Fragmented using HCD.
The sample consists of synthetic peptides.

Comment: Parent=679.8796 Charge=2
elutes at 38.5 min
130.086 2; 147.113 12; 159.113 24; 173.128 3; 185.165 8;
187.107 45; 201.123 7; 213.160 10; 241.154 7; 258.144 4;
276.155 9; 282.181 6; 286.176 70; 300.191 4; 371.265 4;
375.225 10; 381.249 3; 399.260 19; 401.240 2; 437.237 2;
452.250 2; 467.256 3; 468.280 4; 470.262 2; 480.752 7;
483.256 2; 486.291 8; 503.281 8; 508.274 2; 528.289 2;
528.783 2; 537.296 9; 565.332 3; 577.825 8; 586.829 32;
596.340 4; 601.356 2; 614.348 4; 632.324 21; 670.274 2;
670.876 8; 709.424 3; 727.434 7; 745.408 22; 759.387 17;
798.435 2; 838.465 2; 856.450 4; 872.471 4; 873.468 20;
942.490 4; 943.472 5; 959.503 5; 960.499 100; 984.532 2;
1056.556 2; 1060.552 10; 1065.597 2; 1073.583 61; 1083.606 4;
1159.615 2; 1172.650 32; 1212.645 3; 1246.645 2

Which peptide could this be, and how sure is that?
SVVLSQLEQVEK
Reliability: 99%

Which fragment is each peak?
y8 (960.499), b3 (286.176), y9 (1073.583), b2 (187.107), y10 (1172.650), y10(2+) (586.829), a2 (159.113), y6 (745.408), y5 (632.324), y7 (873.468), b4 (399.260), y1 (147.113), internal VL (213.160), y3 (375.225), y9(2+) (537.296), y2 (276.155), b5 (486.291), y4 (503.281), y10-H2O(2+) (577.825), precursor-H2O(2+) (670.876), internal VL-CO (185.165), internal LS (201.123), y8(2+) (480.752), b7 (727.434), internal VLS-H2O (282.181), y8-NH3 (943.472), b5-H2O (468.280), b6 (614.348), y8-H2O (942.490), b6-H2O (596.340), b10 (1083.606), internal VLS (300.191), a4 (371.265), y2-H2O (258.144), internal LS-CO (173.128), b4-H2O (381.249), b11 (1212.645), b7-H2O (709.424), y9-NH3(2+) (528.783), y1-NH3 (130.086), b9 (984.532), y7(2+) (437.237), y9-NH3 (1056.556), y9-H2O(2+) (528.289), internal LEQV (470.262), b8-H2O (838.465), b10-H2O (1065.597)